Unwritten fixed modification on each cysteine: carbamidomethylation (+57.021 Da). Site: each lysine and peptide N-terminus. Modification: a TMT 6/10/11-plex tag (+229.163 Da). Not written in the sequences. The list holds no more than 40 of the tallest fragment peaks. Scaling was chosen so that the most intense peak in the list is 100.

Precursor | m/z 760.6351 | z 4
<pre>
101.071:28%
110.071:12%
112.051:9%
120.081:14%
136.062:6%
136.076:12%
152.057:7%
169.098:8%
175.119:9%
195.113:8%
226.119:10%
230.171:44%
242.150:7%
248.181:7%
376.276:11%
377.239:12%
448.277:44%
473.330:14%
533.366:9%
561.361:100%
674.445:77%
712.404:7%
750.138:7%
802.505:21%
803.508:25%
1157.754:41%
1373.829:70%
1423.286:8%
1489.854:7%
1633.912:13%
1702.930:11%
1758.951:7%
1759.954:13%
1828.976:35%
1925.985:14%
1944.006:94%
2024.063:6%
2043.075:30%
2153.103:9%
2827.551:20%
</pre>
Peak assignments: 101.071 is imm(Q), 120.081 is imm(F), 175.119 is y1, 230.171 is whole tag, 242.150 is internal LQ, 377.239 is b1, 448.277 is b2, 533.366 is a3, 561.361 is b3, 674.445 is b4, 802.505 is b5, 1157.754 is y7, 1373.829 is y9, 1758.951 is y14-98, 1759.954 is y14-98 M+1
Sequence: FALLQVDS[+79.9663]GS[+79.9663]GSDSEPGKGKGR
How sure: uncertain, 40%
Also possible: FALLQVDS[+79.9663]GSGS[+79.9663]DSEPGKGKGR (uncertain, 40%); FALLQVDSGS[+79.9663]GS[+79.9663]DSEPGKGKGR (outside chance, 5%)
Protein match: G kinase-anchoring protein 1 (GKAP1, Q5VSY0)
Measured neutral mass: 3038.511 Da

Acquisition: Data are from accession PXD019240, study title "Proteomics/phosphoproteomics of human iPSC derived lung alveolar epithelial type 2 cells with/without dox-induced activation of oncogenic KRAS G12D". The biological source of the sample is Homo sapiens. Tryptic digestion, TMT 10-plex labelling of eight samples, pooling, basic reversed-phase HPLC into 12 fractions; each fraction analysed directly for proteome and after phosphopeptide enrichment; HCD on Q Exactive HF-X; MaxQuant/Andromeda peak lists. Sample details: strain: iPSC line with NKX2-1 GFP and SFTPC tdTomato reporters; material: iPSC-derived alveolar epithelial type 2 cells; genotype: doxycycline-inducible KRAS G12D in AAVS1; extract: phosphopeptide enrichment; tmt mix: doxycycline vs vehicle. The digest was prepared with trypsin. Note that the instrument was Q Exactive HF-X. Fragment peaks have been charge-reduced to 1+ wherever their charge could be determined.